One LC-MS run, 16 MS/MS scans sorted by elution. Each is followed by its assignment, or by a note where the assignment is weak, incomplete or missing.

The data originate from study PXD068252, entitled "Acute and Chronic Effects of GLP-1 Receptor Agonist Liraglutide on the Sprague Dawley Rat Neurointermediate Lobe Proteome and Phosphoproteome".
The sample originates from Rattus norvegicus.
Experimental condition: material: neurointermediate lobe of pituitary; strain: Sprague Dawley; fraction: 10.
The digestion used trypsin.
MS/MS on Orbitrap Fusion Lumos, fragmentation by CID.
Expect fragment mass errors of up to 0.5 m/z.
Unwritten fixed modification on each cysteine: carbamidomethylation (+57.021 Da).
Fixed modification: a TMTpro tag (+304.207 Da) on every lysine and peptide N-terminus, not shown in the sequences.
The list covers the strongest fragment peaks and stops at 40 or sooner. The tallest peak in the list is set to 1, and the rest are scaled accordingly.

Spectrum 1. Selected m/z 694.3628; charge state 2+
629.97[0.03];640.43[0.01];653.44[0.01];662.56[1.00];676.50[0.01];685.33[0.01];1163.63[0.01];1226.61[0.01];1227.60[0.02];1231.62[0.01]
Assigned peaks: none
ID: SM[+15.9949]STTGSLQR
P(correct): 0.60

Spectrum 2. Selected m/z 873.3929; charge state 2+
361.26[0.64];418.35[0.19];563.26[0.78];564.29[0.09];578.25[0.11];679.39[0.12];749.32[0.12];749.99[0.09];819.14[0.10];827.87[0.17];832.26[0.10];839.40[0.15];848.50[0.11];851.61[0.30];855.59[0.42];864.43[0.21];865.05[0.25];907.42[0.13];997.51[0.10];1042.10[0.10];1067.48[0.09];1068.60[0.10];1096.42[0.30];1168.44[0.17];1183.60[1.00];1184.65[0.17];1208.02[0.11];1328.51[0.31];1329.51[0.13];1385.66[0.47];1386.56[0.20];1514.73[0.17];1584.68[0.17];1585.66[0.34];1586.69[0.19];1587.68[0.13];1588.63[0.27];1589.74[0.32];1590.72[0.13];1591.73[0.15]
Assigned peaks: 361.26 y_3, 418.35 b_1, 563.26 y_5, 564.29 y_5 iso1, 578.25 b_2, 679.39 b_3, 749.32 y_7, 839.40 b_4, 864.43 p-H2O^2, 907.42 y_9, 997.51 b_6, 1067.48 y_10, 1068.60 b_7, 1168.44 y_11, 1183.60 b_8, 1184.65 b_8 iso1, 1328.51 y_12, 1329.51 y_12 iso1, 1385.66 b_10, 1386.56 b_10 iso1, 1514.73 b_11
ID: LCTCGTADSDEGR
P(correct): 0.99
PTMs: only the fixed ones
Share of listed intensity explained: 59%
Cleavages seen: 9 of 12
Protein's organism: Rattus norvegicus

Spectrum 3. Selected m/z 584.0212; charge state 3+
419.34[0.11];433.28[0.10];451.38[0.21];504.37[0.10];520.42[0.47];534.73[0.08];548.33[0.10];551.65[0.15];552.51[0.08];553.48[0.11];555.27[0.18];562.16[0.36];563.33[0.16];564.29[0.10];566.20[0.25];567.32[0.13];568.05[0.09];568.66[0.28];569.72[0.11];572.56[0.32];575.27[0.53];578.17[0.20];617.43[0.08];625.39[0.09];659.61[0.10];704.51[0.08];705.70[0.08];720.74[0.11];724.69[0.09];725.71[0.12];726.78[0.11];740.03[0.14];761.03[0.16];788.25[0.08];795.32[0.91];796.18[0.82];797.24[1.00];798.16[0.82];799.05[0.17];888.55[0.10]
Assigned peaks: 433.28 b_1, 504.37 b_2, 578.17 p-H2O^3, 617.43 b_3, 659.61 y_10^2, 704.51 y_3 or b_4, 740.03 b_9^2, 888.55 y_5
ID: QALSASPSKPR
P(correct): 0.90
PTMs: only the fixed ones
Share of listed intensity explained: 10%
Cleavages seen: 5 of 10
Protein's organism: Rattus norvegicus

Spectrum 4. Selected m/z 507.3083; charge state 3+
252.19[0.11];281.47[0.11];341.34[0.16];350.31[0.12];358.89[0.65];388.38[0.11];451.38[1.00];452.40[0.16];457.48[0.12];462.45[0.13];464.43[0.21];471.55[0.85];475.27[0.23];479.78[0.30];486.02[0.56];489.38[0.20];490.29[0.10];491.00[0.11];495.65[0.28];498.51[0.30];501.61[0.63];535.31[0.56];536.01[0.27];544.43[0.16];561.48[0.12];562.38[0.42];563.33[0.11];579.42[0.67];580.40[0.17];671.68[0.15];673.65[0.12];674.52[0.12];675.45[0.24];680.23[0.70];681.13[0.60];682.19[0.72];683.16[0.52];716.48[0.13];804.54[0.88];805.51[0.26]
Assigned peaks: 358.89 y_3^2, 451.38 y_1, 452.40 y_1 iso1, 462.45 b_6-H2O^2, 471.55 b_6^2, 475.27 b_2, 479.78 y_5^2, 501.61 p-H2O^3, 535.31 b_7^2, 544.43 b_3-H2O, 562.38 b_3, 563.33 b_3 iso1, 579.42 y_2, 580.40 y_2 iso1, 675.45 b_4, 716.48 y_3, 804.54 b_5, 805.51 b_5 iso1
ID: GLSLEHQK
P(correct): 0.99
PTMs: only the fixed ones
Share of listed intensity explained: 57%
Cleavages seen: 6 of 7

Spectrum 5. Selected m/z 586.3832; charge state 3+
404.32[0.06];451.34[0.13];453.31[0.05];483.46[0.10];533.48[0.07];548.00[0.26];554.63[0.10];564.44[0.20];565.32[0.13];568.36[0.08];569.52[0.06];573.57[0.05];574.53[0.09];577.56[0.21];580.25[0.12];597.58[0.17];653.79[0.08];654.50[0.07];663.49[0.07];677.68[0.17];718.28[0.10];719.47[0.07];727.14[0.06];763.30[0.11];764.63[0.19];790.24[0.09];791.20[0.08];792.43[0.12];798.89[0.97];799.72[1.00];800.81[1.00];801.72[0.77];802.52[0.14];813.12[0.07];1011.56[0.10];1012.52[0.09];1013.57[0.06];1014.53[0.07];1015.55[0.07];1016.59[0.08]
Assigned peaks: 404.32 b_1, 451.34 y_1, 483.46 b_3^2, 548.00 b_4^2, 564.44 y_2, 597.58 b_5^2, 653.79 b_6^2, 663.49 y_3, 677.68 y_6^2, 792.43 y_4
ID: VKEEVLK
P(correct): 0.70
Other possibilities: LKDEVLK - 0.20

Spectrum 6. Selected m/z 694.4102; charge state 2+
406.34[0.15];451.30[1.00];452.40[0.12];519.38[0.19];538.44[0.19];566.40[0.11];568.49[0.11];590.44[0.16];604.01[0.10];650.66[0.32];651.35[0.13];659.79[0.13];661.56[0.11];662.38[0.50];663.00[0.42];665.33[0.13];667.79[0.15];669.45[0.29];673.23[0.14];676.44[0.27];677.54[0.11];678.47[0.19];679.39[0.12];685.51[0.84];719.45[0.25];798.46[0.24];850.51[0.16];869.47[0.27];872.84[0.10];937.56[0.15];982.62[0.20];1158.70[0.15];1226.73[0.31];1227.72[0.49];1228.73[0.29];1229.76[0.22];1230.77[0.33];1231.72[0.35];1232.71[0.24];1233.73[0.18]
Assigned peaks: 406.34 b_1, 451.30 y_1, 452.40 y_1 iso1, 519.38 b_2, 538.44 y_2, 590.44 b_3, 651.35 y_3-H2O, 669.45 y_3, 685.51 p-H2O^2, 719.45 b_4, 798.46 y_4, 850.51 b_5, 869.47 y_5, 937.56 b_6, 982.62 y_6
ID: TLAEMSK
P(correct): 0.99
PTMs: only the fixed ones
Share of listed intensity explained: 44%
Cleavages seen: 6 of 6

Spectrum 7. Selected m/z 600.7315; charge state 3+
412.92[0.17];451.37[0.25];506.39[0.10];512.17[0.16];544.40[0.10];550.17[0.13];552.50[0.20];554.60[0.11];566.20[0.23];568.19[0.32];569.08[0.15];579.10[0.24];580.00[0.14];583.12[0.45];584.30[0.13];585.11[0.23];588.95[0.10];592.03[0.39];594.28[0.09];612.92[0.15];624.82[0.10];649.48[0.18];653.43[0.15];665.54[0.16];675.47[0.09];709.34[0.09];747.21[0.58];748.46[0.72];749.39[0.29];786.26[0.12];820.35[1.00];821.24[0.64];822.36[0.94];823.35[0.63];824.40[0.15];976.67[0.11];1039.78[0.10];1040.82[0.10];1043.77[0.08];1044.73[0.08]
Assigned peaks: 412.92 b_2^2, 451.37 y_1, 512.17 b_4^2, 552.50 y_2, 568.19 b_5^2, 624.82 b_6^2, 665.54 y_3, 675.47 b_7^2, 976.67 y_6
ID: SKPTILTK
P(correct): 0.90
PTMs: only the fixed ones
Share of listed intensity explained: 15%
Cleavages seen: 5 of 7
Protein's organism: Rattus norvegicus

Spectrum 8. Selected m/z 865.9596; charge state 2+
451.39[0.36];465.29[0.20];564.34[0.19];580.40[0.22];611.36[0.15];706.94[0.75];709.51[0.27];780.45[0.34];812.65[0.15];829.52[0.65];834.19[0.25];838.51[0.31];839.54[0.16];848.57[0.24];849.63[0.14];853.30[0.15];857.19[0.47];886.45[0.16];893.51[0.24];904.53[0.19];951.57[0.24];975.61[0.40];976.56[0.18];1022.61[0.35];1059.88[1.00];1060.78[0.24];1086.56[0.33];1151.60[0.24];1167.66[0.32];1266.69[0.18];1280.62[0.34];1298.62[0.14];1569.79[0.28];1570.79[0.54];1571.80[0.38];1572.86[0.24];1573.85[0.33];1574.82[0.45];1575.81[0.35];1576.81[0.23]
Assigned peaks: 451.39 y_1, 465.29 b_1, 564.34 b_2, 580.40 y_2, 709.51 y_3, 780.45 b_4, 838.51 y_4, 839.54 y_4 iso1, 857.19 p-H2O^2, 893.51 b_5, 951.57 y_5, 1022.61 b_6, 1151.60 b_7, 1167.66 y_7, 1266.69 y_8, 1280.62 b_8
ID: CVSELEEEK
P(correct): 0.99
PTMs: only the fixed ones
Share of listed intensity explained: 36%
Cleavages seen: 7 of 8
Protein's organism: Rattus norvegicus

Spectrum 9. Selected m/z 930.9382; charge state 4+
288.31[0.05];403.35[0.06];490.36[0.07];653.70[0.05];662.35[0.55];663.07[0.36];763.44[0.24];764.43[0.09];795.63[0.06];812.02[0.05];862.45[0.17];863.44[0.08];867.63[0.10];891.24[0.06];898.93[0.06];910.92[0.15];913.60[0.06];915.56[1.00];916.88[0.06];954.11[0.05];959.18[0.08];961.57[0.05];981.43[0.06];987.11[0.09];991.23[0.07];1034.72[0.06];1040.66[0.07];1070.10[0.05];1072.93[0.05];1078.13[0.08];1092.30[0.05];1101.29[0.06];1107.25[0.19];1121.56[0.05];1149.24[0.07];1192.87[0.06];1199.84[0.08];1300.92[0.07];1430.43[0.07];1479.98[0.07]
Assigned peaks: 288.31 y_2, 403.35 y_3, 490.36 y_4, 662.35 b_6^2, 763.44 y_6, 764.43 y_6 iso1, 812.02 b_9^2, 862.45 y_7, 863.44 y_7 iso1, 961.57 y_8, 991.23 b_12^2, 1034.72 b_13^2, 1092.30 b_14^2, 1121.56 y_9, 1149.24 b_15^2, 1192.87 b_16^2, 1199.84 y_21^2, 1300.92 b_18^2, 1430.43 b_20^2
ID: NNQETKPSDDENSDNSSECVVCLSDLR
P(correct): 0.99
PTMs: only the fixed ones
Share of listed intensity explained: 42%
Cleavages seen: 14 of 26
Protein's organism: Rattus norvegicus

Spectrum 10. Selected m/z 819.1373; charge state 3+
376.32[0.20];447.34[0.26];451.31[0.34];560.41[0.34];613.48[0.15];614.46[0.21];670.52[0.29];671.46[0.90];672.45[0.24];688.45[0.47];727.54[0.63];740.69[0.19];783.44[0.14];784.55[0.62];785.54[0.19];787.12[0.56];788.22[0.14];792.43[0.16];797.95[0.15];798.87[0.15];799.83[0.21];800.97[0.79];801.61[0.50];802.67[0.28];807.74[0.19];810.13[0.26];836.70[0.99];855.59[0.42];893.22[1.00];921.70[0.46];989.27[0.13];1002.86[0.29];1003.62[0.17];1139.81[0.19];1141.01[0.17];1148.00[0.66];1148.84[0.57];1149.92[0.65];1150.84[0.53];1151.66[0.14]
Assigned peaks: 451.31 y_1, 613.48 b_5^2, 614.46 y_2, 670.52 b_6^2, 671.46 y_3, 672.45 y_3 iso1, 727.54 b_7^2, 784.55 y_4, 785.54 y_4 iso1, 792.43 b_8-NH3^2 or b_8-H2O^2, 800.97 b_8^2, 836.70 b_9^2, 855.59 y_5, 893.22 b_10^2, 921.70 b_11^2
ID: SKLCQNNFALGYK
P(correct): 0.99
PTMs: only the fixed ones
Share of listed intensity explained: 49%
Cleavages seen: 8 of 12
Protein's organism: Rattus norvegicus

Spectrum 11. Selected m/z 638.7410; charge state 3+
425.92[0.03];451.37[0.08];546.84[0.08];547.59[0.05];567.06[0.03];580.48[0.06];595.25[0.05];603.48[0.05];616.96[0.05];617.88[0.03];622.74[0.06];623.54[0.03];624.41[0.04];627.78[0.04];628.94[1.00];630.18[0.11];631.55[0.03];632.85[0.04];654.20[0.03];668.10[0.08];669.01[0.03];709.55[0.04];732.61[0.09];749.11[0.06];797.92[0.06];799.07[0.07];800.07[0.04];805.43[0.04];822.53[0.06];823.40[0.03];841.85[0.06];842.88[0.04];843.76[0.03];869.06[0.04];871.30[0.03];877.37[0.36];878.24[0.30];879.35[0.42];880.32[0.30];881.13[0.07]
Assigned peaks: 451.37 y_1, 546.84 b_4^2, 580.48 y_2, 668.10 b_6^2, 709.55 y_3, 732.61 b_7^2, 749.11 y_7^2, 822.53 y_4, 823.40 y_4 iso1
ID: LLEKIEEK
P(correct): 0.80
Other possibilities: LKLELEEK - 0.05

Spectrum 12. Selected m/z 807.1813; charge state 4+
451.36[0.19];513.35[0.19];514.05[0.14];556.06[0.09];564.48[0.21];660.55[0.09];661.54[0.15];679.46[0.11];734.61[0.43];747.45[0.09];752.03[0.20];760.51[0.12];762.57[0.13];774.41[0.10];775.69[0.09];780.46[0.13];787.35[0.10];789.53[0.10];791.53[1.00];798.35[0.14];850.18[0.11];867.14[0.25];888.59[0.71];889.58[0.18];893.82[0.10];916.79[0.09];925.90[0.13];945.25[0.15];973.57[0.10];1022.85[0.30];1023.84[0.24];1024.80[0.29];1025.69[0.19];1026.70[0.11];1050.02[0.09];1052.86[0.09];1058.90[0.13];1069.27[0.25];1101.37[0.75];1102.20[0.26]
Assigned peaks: 451.36 y_1, 513.35 b_7^2, 556.06 y_6^2, 564.48 y_2, 679.46 y_3, 734.61 y_17^3, 747.45 b_13^2, 760.51 b_5, 867.14 y_11^2, 888.59 b_6, 889.58 b_6 iso1, 893.82 b_15^2, 916.79 y_12^2, 945.25 y_13^2, 973.57 y_5, 1052.86 y_16^2, 1058.90 b_18^2, 1101.37 y_17^2
ID: LVSGVQHPGSAGVYETTQHFM[+15.9949]DIK
P(correct): 0.99
PTMs: oxidation on M21
Share of listed intensity explained: 48%
Cleavages seen: 13 of 23
Protein's organism: Rattus norvegicus

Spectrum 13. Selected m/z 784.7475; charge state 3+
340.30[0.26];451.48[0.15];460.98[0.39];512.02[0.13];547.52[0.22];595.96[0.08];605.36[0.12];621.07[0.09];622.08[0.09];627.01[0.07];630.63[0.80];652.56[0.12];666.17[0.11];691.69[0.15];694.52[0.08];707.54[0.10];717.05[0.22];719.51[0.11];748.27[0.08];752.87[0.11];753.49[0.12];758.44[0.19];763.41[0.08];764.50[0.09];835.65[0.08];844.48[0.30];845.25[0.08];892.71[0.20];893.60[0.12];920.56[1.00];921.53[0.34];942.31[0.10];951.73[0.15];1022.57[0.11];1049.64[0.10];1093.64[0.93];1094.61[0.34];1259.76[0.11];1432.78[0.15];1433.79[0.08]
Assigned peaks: 451.48 y_1, 460.98 y_5^2, 512.02 b_7^2, 547.52 b_8^2, 595.96 b_9^2, 630.63 y_8^2, 652.56 b_10^2, 666.17 y_9^2, 694.52 y_3, 707.54 b_4, 717.05 b_11^2, 764.50 b_5, 920.56 y_5, 921.53 y_5 iso1, 951.73 b_15^2, 1022.57 b_7, 1049.64 y_6, 1093.64 b_8, 1094.61 b_8 iso1, 1259.76 y_8, 1432.78 b_11, 1433.79 b_11 iso1
ID: VTMAGEEAPLEPENEK
P(correct): 0.99
PTMs: only the fixed ones
Share of listed intensity explained: 71%
Cleavages seen: 9 of 15
Protein's organism: Rattus norvegicus

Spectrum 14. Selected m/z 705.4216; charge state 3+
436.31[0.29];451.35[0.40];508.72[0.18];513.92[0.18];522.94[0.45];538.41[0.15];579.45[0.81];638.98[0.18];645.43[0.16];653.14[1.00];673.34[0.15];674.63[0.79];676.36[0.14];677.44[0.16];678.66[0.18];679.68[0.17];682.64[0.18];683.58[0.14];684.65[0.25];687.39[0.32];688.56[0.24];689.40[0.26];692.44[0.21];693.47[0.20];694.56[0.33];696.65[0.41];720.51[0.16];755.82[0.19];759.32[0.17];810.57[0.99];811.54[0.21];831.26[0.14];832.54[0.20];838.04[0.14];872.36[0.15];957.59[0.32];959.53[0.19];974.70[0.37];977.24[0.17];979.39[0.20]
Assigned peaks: 451.35 y_1, 513.92 b_7-H2O^2, 522.94 b_7^2, 579.45 b_8^2, 653.14 b_9^2, 692.44 b_10-H2O^2, 810.57 y_4, 811.54 y_4 iso1, 832.54 b_12^2, 957.59 y_5
ID: TVLTTSHLFPYVK
P(correct): 0.85
PTMs: only the fixed ones
Share of listed intensity explained: 41%
Cleavages seen: 4 of 12
Protein's organism: Rattus norvegicus

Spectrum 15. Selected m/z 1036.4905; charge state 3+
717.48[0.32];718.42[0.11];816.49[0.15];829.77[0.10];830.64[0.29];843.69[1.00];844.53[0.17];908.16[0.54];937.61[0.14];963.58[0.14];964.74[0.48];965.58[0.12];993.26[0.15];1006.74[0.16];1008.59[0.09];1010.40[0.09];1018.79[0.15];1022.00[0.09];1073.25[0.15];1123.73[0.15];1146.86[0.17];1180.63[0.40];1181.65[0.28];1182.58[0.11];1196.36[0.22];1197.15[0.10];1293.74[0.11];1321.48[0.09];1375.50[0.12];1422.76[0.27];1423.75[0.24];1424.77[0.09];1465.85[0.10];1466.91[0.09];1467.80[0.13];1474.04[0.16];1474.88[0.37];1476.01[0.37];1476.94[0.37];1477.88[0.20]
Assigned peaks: 717.48 y_7, 718.42 y_7 iso1, 816.49 y_8, 843.69 b_12^2, 908.16 b_13^2, 963.58 y_9, 964.74 b_14^2 or y_17^2, 993.26 b_15^2, 1073.25 b_16^2, 1123.73 y_10, 1146.86 b_17^2, 1180.63 y_11, 1181.65 y_11 iso1, 1196.36 b_18^2, 1293.74 y_12, 1375.50 b_22^2, 1422.76 y_13, 1423.75 y_13 iso1
ID: GRCFGPSICCADELGCFVGTAEALR
P(correct): 0.90
PTMs: only the fixed ones
Share of listed intensity explained: 58%
Cleavages seen: 8 of 24
Protein's organism: Rattus norvegicus

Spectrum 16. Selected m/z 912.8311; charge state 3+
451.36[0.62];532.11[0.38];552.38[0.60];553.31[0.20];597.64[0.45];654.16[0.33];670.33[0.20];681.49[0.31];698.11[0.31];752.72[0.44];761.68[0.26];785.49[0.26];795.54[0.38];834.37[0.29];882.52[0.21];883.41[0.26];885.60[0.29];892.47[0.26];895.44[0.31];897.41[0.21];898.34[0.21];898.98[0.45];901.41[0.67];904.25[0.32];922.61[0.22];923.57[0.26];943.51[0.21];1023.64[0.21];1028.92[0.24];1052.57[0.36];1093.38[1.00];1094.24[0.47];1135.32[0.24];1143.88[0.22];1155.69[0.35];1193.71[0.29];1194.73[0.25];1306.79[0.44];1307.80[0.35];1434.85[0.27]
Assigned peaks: 451.36 y_1, 552.38 y_2, 553.31 y_2 iso1, 654.16 b_9^2, 681.49 y_3, 752.72 b_11-H2O^2, 761.68 b_11^2, 795.54 y_4, 922.61 b_5, 923.57 y_5, 1023.64 b_6, 1028.92 b_15^2, 1052.57 y_6, 1093.38 b_16^2, 1143.88 b_17^2, 1193.71 b_8, 1194.73 b_8 iso1, 1306.79 b_9, 1307.80 b_9 iso1, 1434.85 b_10
ID: LQVNYTGLIQSYEQNETK
P(correct): 0.99
PTMs: only the fixed ones
Share of listed intensity explained: 53%
Cleavages seen: 12 of 17